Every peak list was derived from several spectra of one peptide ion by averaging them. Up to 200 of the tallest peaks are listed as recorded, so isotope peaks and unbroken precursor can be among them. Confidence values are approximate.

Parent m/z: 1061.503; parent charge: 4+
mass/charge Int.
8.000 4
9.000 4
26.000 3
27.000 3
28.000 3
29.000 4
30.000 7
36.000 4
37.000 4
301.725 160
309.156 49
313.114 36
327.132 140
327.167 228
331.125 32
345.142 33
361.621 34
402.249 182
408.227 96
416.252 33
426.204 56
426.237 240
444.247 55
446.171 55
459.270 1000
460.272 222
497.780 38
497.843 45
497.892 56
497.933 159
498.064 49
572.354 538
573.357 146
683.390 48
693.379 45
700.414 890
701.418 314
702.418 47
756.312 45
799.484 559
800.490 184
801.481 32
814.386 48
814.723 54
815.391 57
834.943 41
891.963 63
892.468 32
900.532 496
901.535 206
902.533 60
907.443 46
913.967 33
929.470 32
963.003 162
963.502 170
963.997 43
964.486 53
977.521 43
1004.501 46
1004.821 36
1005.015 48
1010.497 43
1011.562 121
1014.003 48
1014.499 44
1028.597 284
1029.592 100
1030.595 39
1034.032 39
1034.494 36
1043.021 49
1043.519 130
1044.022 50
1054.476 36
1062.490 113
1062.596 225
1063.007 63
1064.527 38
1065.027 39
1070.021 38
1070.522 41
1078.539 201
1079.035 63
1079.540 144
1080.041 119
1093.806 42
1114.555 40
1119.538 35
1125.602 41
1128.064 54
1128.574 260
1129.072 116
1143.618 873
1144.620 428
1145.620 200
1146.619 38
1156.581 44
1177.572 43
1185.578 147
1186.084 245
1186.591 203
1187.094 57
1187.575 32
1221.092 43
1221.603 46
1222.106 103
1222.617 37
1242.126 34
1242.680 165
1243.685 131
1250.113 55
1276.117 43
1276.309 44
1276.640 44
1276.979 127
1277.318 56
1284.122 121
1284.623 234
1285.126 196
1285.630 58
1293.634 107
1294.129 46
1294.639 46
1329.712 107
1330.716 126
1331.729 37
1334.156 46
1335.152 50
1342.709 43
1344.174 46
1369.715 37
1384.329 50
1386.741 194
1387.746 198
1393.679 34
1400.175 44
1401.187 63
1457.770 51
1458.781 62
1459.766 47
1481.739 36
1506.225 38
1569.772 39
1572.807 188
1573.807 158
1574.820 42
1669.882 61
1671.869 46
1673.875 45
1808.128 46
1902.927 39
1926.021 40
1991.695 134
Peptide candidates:
  ALAAAT(+79.97)T(+79.97)VN(+0.98)GGTVHFKGEVVNAAC(+57.02)AVDAGSVDQTVQLGQVR (55%)
  ALAAAT(+79.97)TVNGGT(+79.97)VHFKGEVVN(+0.98)AAC(+57.02)AVDAGSVDQTVQLGQVR (15%)
  ALAAATT(+79.97)VNGGT(+79.97)VHFKGEVVN(+0.98)AAC(+57.02)AVDAGSVDQTVQLGQVR (10%)
  ALAAAT(+79.97)T(+79.97)VNGGTVHFKGEVVN(+0.98)AAC(+57.02)AVDAGSVDQTVQLGQVR (10%)
Localization is not certain.
Protein: Type-1 fimbrial protein, A chain (fimA, P04128)
Taxon: Escherichia coli
Assigned peaks (best match): y4 at 459.270 | y6 at 700.414 | y10 at 1143.618 | y7 at 799.484 | y5 at 572.354 | y8 at 900.532 | y10 isotope at 1144.620 | y6 isotope at 701.418 | y9 at 1028.597 | y4 isotope at 460.272 | y8 isotope at 901.535 | y10 2nd isotope at 1145.620 | y13 isotope at 1387.746 | y13 at 1386.741 | y15 at 1572.807 | y7 isotope at 800.490 | y3 at 402.249 | y11 at 1242.680 | y15 isotope at 1573.807 | y5 isotope at 573.357 | internal-DQT-H2O at 327.132 | y11 isotope at 1243.685 | y12 isotope at 1330.716 | y9-NH3 at 1011.562 | y12 at 1329.712 | y9 isotope at 1029.592 | y14 isotope at 1458.781 | y8 2nd isotope at 902.533 | internal-C(+57.02)AVD at 446.171 | y14 at 1457.770 | y6-NH3 at 683.390 | y20-H2O++ at 1014.003 | y6 2nd isotope at 702.418 | y14 2nd isotope at 1459.766 | y16 at 1671.869 | y20-H2O++ isotope at 1014.499 | y15 2nd isotope at 1574.820 | y10-H2O at 1125.602 | y9 2nd isotope at 1030.595 | y18 at 1902.927 | y10 3rd isotope at 1146.619 | y12 2nd isotope at 1331.729 | y13-NH3 at 1369.715 | internal-DQT at 345.142 | internal-N(+0.98)GGT at 331.125 | y7 2nd isotope at 801.481

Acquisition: The analysed material came from Escherichia coli. Precursors were fragmented using HCD.